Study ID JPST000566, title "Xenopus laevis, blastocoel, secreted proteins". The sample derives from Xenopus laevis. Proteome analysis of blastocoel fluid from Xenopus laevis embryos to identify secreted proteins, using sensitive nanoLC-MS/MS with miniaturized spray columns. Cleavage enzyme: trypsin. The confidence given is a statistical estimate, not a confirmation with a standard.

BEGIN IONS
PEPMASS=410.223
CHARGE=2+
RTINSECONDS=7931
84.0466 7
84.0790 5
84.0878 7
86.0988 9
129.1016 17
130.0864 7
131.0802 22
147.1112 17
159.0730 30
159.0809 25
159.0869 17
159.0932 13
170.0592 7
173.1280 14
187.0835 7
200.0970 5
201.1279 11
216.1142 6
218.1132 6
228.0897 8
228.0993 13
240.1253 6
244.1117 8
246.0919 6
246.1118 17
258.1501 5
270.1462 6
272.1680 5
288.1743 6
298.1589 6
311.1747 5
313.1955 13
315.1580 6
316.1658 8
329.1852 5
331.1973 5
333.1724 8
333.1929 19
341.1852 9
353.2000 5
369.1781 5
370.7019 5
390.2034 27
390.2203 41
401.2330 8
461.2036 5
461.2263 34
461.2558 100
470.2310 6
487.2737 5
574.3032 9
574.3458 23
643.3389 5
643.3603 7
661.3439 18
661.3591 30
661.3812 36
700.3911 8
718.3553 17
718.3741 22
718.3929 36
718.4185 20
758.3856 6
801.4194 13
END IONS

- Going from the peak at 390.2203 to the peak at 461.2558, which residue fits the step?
  Gap: 71.0355 | Match: alanine (A) | Residue mass: 71.0371

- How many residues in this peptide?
  8 residues long.

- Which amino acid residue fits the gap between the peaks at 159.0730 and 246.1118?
  Gap 87.0388: serine (S), residue mass 87.0320.

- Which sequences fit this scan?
  TGSIAGWK
Probability correct: 0.99
Could also be: -

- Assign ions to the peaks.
  84.0790: imm K-NH3 | 86.0988: imm L/I | 129.1016: y1-H2O | 130.0864: y1-NH3 | 131.0802: a2 | 147.1112: y1 | 159.0730: b2 | 159.0932: imm W | 173.1280: internal-SI-CO | 201.1279: internal-SI | 216.1142: internal-GW-CO | 218.1132: a3 | 228.0993: b3-H2O | 244.1117: internal-GW | 246.1118: b3 | 258.1501: internal-GSI | 272.1680: internal-SIA | 316.1658: y2-NH3 | 329.1852: internal-GSIA | 331.1973: y6 2+ | 333.1929: y2 | 341.1852: b4-H2O | 390.2203: y3 | 401.2330: parent-H2O 2+ | 461.2558: y4 | 487.2737: b6 | 574.3458: y5 | 643.3603: y6-H2O | 661.3591: y6 | 700.3911: y7-H2O | 718.3929: y7

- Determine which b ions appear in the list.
  b2, b3 and b6.

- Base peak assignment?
  The peak at m/z 461.2558 comes from y4, that is, the last 4 residues (AGWK), charge 1+.

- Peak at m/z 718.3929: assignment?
  Ion: y7. m/z: 718.3929. Corresponds to the last 7 residues (GSIAGWK), charge 1+.